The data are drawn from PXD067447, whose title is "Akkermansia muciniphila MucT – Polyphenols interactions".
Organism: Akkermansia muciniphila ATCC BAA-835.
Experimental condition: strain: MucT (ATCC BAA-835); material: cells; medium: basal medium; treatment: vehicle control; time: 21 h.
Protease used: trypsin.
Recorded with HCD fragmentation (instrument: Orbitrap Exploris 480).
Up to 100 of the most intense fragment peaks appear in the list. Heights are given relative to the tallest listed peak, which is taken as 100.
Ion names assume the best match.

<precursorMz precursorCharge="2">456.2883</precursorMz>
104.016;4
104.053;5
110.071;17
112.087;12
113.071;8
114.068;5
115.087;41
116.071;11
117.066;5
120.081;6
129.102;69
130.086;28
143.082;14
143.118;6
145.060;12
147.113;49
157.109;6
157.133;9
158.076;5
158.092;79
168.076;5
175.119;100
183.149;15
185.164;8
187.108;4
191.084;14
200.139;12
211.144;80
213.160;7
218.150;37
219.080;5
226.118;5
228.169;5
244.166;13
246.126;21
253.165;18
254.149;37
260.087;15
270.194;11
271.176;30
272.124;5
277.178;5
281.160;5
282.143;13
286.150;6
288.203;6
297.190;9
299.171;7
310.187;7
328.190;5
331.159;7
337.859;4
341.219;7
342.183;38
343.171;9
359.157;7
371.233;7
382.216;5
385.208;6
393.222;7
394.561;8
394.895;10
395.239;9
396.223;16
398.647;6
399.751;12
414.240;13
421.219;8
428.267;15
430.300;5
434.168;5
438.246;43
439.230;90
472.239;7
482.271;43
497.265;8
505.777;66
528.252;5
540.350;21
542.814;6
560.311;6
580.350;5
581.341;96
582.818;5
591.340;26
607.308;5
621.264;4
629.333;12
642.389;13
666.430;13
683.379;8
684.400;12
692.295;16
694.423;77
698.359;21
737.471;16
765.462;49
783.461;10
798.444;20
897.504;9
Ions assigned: immonium R-NH3 (112.09), y1-H2O+ (129.10), y1-NH3+ (130.09), y1+ (147.11), y2-H2O+ (200.14), y2+ (218.15), b2-NH3+ (253.17), b2+ (270.19), y4+ (430.30), b4+ (482.27), b5+ (581.34), a6+ (666.43), b6+ (694.42), a7+ (737.47), b7+ (765.46)
Likeliest peptide: LRPDVIAK, probability 99%
Modified residues: none; Formula: C41H74N12O11; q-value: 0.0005; Protein match: Bifunctional protein HldE (hldE, B2UNE1); Residues: 445-452; Protein's organism: Akkermansia muciniphila; Measured neutral mass: 910.562 Da; Order taken from the database: L1-R2, P3-D4
Further peaks fit a co-eluting peptide: SGDVLVNGSPAKPK (3+), giving b2+ (145.06), y2+ (244.17), b3+ (260.09), b4+ (359.16), b5+ (472.24), y5+ (540.35), y7+ (684.40), y8+ (798.44)